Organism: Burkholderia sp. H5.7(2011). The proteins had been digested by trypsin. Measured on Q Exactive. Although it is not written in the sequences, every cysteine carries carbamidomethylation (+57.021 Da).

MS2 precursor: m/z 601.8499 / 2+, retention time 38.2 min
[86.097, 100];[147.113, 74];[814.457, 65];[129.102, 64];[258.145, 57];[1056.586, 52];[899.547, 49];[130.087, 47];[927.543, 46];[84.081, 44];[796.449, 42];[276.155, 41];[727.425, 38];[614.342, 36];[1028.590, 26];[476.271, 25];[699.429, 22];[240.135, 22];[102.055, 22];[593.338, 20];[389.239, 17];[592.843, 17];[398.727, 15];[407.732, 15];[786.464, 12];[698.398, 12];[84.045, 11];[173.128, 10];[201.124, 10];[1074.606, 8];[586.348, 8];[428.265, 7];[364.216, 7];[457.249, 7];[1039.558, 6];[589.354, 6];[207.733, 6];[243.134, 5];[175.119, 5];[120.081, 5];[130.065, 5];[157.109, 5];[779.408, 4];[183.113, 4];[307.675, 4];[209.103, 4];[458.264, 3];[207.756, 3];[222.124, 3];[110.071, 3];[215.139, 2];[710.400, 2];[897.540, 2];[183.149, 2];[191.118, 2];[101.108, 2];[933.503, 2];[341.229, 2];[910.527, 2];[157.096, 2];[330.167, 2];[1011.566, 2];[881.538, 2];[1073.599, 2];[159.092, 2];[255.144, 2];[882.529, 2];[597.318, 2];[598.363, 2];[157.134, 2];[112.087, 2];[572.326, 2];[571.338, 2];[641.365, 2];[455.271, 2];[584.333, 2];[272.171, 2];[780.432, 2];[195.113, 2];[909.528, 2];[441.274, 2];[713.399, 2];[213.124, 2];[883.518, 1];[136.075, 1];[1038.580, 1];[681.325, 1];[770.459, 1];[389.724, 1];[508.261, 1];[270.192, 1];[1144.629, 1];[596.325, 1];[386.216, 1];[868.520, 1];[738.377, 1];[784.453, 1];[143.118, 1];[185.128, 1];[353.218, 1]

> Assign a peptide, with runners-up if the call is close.
RLASWLSLEK
P(correct): 99%

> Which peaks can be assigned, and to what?
imm. E-H2O (84.045) | imm. K-NH3 (84.081) | imm. L/I (86.097) | imm. K (101.108) | imm. E (102.055) | imm. R-NH3 (112.087) | y1-H2O (129.102) | y1-NH3 (130.087) | y1 (147.113) | internal-LA-CO (157.134) | imm. W (159.092) | internal-LS-CO (173.128) | internal-LS-H2O (183.113) | internal-LA (185.128) | internal-LS (201.124) | internal-LE-CO (215.139) | internal-LE (243.134) | y2-H2O (258.145) | b2 (270.192) | y2 (276.155) | b5++ (307.675) | internal-SLE (330.167) | b3 (341.229) | b6++ (364.216) | y3 (389.239) | b7-H2O++ (398.727) | b7++ (407.732) | b4 (428.265) | b8-H2O++ (455.271) | y4-H2O (458.264) | y4 (476.271) | y5-NH3 (572.326) | a5 (586.348) | y5 (589.354) | precursor-H2O++ (592.843) | precursor-NH3++ (593.338) | b5-H2O (596.325) | b5-NH3 (597.318) | b5 (614.342) | a6 (699.429) | b6-NH3 (710.400) | b6 (727.425) | a7 (786.464) | b7-H2O (796.449) | b7 (814.457) | a8 (899.547) | b8-H2O (909.528) | b8 (927.543) | y8 (933.503) | a9 (1028.590) | b9-H2O (1038.580) | b9-NH3 (1039.558) | b9 (1056.586)

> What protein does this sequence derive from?
30S ribosomal protein S1 (rpsA, A0AAE8NNL4, Burkholderia cepacia), residues 106 to 115; it is shared, with other genes numbering 2.

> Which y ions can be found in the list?
y1, y2, y3, y4, y5 and y8.

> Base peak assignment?
For m/z 86.097, the assignment is imm. L/I: the immonium ion of leucine or isoleucine.

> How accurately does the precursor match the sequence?
Referenced to the computed m/z of 601.8482, the error is +2.8 ppm.